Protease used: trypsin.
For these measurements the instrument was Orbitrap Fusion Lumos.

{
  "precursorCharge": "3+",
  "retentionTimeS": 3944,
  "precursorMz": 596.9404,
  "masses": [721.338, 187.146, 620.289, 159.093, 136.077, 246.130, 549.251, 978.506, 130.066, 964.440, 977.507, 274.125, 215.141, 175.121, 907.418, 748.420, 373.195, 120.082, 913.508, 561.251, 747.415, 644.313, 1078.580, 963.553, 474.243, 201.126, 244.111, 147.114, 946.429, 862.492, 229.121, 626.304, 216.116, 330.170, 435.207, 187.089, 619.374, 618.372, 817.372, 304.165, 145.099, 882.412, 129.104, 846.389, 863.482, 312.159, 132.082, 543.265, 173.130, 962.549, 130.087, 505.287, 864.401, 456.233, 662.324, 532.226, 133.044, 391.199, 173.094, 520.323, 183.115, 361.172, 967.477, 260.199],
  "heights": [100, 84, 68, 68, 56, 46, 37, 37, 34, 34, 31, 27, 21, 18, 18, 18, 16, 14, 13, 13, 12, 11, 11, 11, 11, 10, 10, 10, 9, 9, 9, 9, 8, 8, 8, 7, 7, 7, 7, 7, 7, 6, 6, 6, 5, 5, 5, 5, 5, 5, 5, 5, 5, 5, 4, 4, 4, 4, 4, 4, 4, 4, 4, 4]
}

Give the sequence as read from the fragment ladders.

Neutral mass 1787.799 Da (precursor m/z 596.9404, 3+).

y ladder, read from the C-terminal end, beginning with water plus a proton (19.018):
y1 175.121: +156.103 = R
y2 304.165: +129.044 = E
y3 435.207: +131.042 = M
y4 549.251: +114.044 = N
y5 620.289: +71.038 = A
y6 721.338: +101.049 = T
y7 907.418: +186.080 = W
y8 964.440: +57.022 = G
Going from the last y ion to the whole peptide (MH+): 824.37 = an unread stretch

From a start of one proton (1.007), the b ions read from the N-terminal end:
b2 274.125: +273.118 = perhaps C(+57.02) + L/I, or S + W (order unknown)
b3 373.195: +99.070 = V
b4 474.243: +101.048 = T
b6 662.324: +188.081 = perhaps G + M, or S + T (order unknown)
b8 882.412: +220.088 = perhaps G + Y (order unknown)

The complement of y 964.440 lies 163.05 from b 662.324: Y

These singly charged ions give only part of the sequence: <gap 273.118>VT<gap 188.081>YGWTANMER.

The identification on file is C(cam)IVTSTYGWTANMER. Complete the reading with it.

Gap 273.118 -> C(cam)I (273.115)
Gap 188.081 -> ST (188.080)
Peptide mass: 1787.797 Da (calculated).

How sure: 99%
Peak labels: y6 = 721.338, y5 = 620.289, immonium W = 159.093, immonium Y = 136.077, a2 = 246.130, y4 = 549.251, y8 = 964.440, b2 = 274.125, y1 = 175.121, y7 = 907.418, b3 = 373.195, b6-H2O = 644.313, b4 = 474.243, int VT = 201.126, int GW = 244.111, y8-H2O = 946.429, int GW-CO = 216.116, y3 = 435.207, y2 = 304.165, int TA-CO = 145.099, b8 = 882.412, b5-H2O = 543.265, int VT-CO = 173.130, b8-H2O = 864.401, b4-H2O = 456.233, b6 = 662.324, y4-NH3 = 532.226, a1 = 133.044, int TA = 173.094, int VT-H2O = 183.115, y6^2 = 361.172